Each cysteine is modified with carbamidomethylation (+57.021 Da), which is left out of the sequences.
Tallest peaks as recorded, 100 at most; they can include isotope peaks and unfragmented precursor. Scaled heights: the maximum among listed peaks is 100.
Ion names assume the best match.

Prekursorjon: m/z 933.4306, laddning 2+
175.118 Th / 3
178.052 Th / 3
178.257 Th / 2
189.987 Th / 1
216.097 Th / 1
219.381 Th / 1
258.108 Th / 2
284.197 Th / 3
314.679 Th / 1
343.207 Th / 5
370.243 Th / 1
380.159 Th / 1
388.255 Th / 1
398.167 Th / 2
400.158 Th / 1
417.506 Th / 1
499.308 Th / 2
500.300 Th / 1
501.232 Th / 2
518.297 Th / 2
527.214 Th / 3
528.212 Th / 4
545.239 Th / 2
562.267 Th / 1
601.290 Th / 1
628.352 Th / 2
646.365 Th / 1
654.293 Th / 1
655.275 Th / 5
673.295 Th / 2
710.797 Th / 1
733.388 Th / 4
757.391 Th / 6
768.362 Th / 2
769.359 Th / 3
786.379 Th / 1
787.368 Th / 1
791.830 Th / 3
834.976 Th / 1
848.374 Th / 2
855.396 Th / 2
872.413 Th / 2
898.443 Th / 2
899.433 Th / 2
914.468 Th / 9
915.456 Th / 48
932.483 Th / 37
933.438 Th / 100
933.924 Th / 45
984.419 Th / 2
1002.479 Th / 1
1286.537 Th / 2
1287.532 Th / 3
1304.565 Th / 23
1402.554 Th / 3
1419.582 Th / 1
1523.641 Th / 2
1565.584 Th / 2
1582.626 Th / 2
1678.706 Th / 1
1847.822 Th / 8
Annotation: 175.12 y1+ +R; 343.21 y3+ +PA; 499.31 y4+ +R; 628.35 y5+ +E; 757.39 y6+ +E; 872.41 y7+ +D; 501.23 y8++ +E; 1304.57 y11+ +SSE; 1419.58 y12+ +D; 791.83 y13++ +Y; 848.37 y14++ +L; 284.20 b3+ +GLL; 1523.64 b13+; 855.40 y7-NH3+; 1287.53 y11-NH3+; 1402.55 y12-NH3+; 1678.71 y14-NH3+
Top hit: GLLYDSSEEDEERPAR (0.99)
PTMs: none
Molecular formula: C77H120N22O32
Monoisotopic mass: 1864.8439 Da
Explained intensity: 17%
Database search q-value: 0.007
Protein: DNA replication licensing factor MCM2 (Mcm2, P97310)
Order not fixed by the main ion series: G1-L2, S6-E8, P14-A15

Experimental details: The sample originates from Mus musculus. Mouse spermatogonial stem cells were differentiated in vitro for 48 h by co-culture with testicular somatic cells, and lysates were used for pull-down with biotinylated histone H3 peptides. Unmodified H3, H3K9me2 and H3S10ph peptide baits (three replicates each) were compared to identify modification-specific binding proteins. Recorded for this sample: strain: EGFP-SSC cell line; material: spermatogonial stem cell lysate; time: 48 h differentiation co-culture; extract: biotin-streptavidin peptide pull-down, on-bead digest. The peptides result from digestion with trypsin. Measurements were performed with Orbitrap Fusion Lumos as the instrument. Fragments with a clear isotope pattern were recalculated as singly charged ions.